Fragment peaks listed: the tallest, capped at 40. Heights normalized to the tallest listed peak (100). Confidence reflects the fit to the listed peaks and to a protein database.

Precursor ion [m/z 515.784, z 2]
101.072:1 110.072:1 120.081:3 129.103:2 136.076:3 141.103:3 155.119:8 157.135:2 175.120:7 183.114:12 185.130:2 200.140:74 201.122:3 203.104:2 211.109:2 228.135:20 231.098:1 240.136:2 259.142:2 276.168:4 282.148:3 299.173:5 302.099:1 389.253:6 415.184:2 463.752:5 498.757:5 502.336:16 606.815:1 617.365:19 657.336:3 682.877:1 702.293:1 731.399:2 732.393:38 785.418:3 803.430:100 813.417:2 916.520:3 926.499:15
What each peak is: 175.120 (y1 +R) | 276.168 (y2 +T) | 389.253 (y3 +L) | 502.336 (y4 +L) | 617.365 (y5 +D) | 732.393 (y6 +D) | 803.430 (y7 +A) | 916.520 (y8 +L) | 228.135 (b2 +NL) | 299.173 (b3 +A) | 259.142 (y2-17) | 785.418 (y7-18) | 211.109 (b2-17) | 282.148 (b3-17) | 200.140 (a2) | 157.135 (int LA-28) | 185.130 (int LA) | 302.099 (int ADD) | 415.184 (int LADD)
Plausible peptides: {"NLADDLLTR": "99%"}
Mods: none
Elemental formula: C43H75N13O16
Share of listed intensity explained: 80%
Backbone bonds with an ion: 8 of 8
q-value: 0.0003
Source protein: YicC family protein (C3Y92_05495, A0A4P6HIS1)
Location: 153-161
Measured neutral mass: 1029.553 Da
Order not shown by the fragments: none

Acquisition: Sample conditions: material: cells; genotype: wild type; treatment: electron donor: methanol; dose: 20 mM; medium: sulfate basal medium with cobalt and vitamin B12; time: mid-exponential phase. The digest was prepared with trypsin. Instrument: Orbitrap Exploris 480 (fragmentation by HCD).